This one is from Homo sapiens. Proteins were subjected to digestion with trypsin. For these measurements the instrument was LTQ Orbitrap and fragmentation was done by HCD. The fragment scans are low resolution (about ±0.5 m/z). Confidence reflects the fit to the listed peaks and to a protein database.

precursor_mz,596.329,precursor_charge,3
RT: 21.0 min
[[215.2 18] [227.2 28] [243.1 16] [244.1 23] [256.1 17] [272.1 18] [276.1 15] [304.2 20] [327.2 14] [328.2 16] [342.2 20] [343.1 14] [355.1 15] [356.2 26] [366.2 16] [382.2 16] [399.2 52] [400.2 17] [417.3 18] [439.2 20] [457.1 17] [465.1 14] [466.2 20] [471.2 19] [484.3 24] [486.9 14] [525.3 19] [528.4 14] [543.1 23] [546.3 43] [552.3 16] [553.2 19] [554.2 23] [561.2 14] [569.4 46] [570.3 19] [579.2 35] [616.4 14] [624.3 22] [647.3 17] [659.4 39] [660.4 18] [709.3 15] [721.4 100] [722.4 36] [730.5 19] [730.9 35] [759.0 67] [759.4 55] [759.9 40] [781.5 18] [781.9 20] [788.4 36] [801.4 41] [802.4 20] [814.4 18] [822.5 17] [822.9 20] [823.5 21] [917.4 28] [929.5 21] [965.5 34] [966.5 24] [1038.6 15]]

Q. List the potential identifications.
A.
#1 AAQGPQRLPFPTGYKR [0.99]

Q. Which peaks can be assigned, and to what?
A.
466.2,y3
624.3,y5
721.4,y6
965.5,y8
730.9,y12++
759.0,y13++
822.9,y14++
328.2,b4
553.2,b6
709.3,b7
355.1,b7++
822.5,b8
243.1,a3
722.4,y6 isotope
966.5,y8 isotope